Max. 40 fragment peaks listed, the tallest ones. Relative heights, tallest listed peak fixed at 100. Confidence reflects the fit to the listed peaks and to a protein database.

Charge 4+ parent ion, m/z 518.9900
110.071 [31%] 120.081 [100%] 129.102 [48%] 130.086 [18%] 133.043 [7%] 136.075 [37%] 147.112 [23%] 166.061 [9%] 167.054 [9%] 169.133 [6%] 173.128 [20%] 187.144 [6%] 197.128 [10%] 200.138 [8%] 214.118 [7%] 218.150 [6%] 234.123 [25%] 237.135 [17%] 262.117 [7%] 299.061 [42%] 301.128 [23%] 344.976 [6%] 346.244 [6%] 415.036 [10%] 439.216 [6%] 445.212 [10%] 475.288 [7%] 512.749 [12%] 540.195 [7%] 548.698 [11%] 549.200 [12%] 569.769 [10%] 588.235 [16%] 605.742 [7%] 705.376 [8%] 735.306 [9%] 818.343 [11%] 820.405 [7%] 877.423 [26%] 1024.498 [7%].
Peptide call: YHSEAFTVNFGDTEEAKK (90%)
Calculated mass: 2071.9487 Da | Matched intensity: 70% | Backbone bonds with an ion: 11 of 17 | Protein match: Alpha-1-antitrypsin (SERPINA1, P01009) | Species: Homo sapiens
Explained peaks: H immonium (110.071), F immonium (120.081), y1-H2O (129.102), y1-NH3 (130.086), Y immonium (136.075), y1 (147.112), internal-AK (200.138), internal-VN (214.118), internal-NF-CO (234.123), internal-NF (262.117), b2 (301.128), y3 (346.244), y8 2+ (439.216), y4 (475.288), y9 2+ (512.749), y10 2+ (569.769), b5 (588.235), y6 (705.376), b6 (735.306), b7-H2O (818.343), y7 (820.405), y8 (877.423), y9 (1024.498)

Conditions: The biological material was derived from Homo sapiens. Sample details: material: urine; clinical group: healthy; extract: protein fraction (ultrafiltration retentate, digested); fraction: fraction 7-9; method: LC-MS/MS, Q Exactive. Fragmentation used: HCD.